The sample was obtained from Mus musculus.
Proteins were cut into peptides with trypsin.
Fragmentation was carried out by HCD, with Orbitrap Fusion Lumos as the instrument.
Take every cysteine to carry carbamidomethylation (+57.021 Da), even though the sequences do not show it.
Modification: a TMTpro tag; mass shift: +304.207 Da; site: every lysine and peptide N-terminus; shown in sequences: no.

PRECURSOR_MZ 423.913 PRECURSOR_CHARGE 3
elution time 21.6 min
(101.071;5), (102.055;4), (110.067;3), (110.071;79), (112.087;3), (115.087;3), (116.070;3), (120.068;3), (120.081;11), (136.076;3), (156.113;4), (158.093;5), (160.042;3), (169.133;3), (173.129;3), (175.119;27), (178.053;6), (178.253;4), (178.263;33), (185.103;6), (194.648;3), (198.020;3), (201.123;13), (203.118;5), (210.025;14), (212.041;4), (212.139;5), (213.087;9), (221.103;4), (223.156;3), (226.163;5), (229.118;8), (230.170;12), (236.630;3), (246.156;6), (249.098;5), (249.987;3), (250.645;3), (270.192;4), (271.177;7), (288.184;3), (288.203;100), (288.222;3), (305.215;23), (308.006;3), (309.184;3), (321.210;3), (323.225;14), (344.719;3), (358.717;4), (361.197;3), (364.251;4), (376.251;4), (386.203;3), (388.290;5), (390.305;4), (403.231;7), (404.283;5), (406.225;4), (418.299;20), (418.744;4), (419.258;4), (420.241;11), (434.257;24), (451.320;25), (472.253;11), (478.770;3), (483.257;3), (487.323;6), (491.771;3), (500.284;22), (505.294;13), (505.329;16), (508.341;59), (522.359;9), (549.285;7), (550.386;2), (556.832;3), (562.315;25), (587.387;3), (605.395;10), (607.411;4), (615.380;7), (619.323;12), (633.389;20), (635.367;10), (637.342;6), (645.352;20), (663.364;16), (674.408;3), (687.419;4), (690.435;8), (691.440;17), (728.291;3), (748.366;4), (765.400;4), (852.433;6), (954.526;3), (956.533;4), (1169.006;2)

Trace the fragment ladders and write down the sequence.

For the precursor at m/z 423.913 in charge state 3+, the neutral mass is 1268.717 Da.

The y series is read from the C-terminus and starts from water plus a proton (19.018):
y1 175.119: +156.101 = R
y2 288.203: +113.084 = L/I
y3 403.231: +115.028 = D
y4 500.284: +97.053 = P
y5 637.342: +137.058 = H
y6 765.400: +128.058 = Q
y7 852.433: +87.033 = S
From the last y ion to the intact peptide (MH+): 417.29 = L/I with the terminal +304.21

b series | from N-terminus | start H+ (1.007):
b1 418.299: +417.292 = L/I with the terminal +304.21
b2 505.329: +87.030 = S
b3 633.389: +128.060 = Q

For the matched peptide, LSQHPDIR, the calculated mass is 1268.716 Da. Caveat: nothing in these steps tells L from I.

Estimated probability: 99%
Explained peaks: 101.07: imm(Q); 110.07: imm(H); 112.09: imm(R-NH3); 158.09: y_1-NH3+; 175.12: y_1+; 201.12: internal-DI-CO; 213.09: internal-PD; 229.12: internal-DI; 250.65: y_4++; 270.19: y_2-H2O+; 271.18: y_2-NH3+; 288.20: y_2+; 305.22: tag ion; 386.20: y_3-NH3+; 390.31: a_1+; 403.23: y_3+; 418.30: b_1+; 434.26: b_5++; 483.26: y_4-NH3+; 487.32: b_2-H2O+; 491.77: b_6++; 500.28: y_4+; 505.33: b_2+; 605.40: a_3+; 615.38: b_3-H2O+; 633.39: b_3+; 635.37: precursor++; 637.34: y_5+; 765.40: y_6+; 852.43: y_7+